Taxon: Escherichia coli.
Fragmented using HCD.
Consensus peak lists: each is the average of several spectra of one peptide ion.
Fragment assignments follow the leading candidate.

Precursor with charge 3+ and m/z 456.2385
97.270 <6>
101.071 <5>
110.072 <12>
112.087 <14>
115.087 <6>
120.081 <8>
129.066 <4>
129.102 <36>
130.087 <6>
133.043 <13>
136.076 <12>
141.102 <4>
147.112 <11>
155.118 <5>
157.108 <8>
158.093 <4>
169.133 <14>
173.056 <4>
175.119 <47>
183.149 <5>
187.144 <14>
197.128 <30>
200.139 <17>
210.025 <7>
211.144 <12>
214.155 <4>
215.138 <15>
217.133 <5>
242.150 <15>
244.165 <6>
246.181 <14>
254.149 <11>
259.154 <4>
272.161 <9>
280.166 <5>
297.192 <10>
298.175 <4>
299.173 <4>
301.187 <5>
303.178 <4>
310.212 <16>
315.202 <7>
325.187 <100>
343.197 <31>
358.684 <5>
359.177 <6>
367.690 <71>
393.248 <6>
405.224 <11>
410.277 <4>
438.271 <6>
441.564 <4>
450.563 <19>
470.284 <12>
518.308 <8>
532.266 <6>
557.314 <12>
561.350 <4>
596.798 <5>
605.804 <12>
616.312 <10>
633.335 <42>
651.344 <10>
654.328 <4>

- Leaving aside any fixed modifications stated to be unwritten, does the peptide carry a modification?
  Yes, the peptide has carbamidomethylation on C6.

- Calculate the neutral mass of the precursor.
  The value is 1365.694 Da, the product of (m/z − 1.00728) and 3.

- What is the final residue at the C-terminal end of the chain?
  Arginine, symbol R.

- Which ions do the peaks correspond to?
  367.690 is y6++, 175.119 is y1, 633.335 is b5, 450.563 is p-NH3+++, 112.087 is Imm-R-NH3, 133.043 is Imm-C(cam), 470.284 is y4-NH3, 605.804 is y10++, 557.314 is y5-NH3, 405.224 is b3, 616.312 is b5-NH3, 518.308 is b4, 157.108 is y1-H2O, 120.081 is Imm-F, 532.266 is y9++, 359.177 is y6-NH3++, 358.684 is y6-H2O++, 596.798 is b10++, 158.093 is y1-NH3

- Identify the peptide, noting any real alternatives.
  RFTIDC(cam)SGVRR, secure, 99%